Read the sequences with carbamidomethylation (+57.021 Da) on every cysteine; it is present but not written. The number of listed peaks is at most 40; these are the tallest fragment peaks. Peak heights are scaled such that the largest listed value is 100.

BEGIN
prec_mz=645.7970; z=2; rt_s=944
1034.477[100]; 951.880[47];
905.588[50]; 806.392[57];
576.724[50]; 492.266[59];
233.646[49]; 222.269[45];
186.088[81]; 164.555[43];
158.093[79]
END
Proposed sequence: NAANNGEQVMSR (0.90)
Mods: none | Molecular formula: C49H83N19O20S | Monoisotopic mass: 1289.5782 Da | Error: +0.9 ppm | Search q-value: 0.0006 | Neutral mass: 1289.579 Da | Order taken from the database: N1-A2, G6-Q8, V9-R12
Assignments: a2 at 158.09, b2 at 186.09, y4 at 492.27, y7 at 806.39, y9 at 1034.48

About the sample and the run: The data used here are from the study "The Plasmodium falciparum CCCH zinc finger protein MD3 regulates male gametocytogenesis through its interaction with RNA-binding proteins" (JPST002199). The sample: organism: Plasmodium falciparum. enzyme=trypsin. Fragmented by HCD.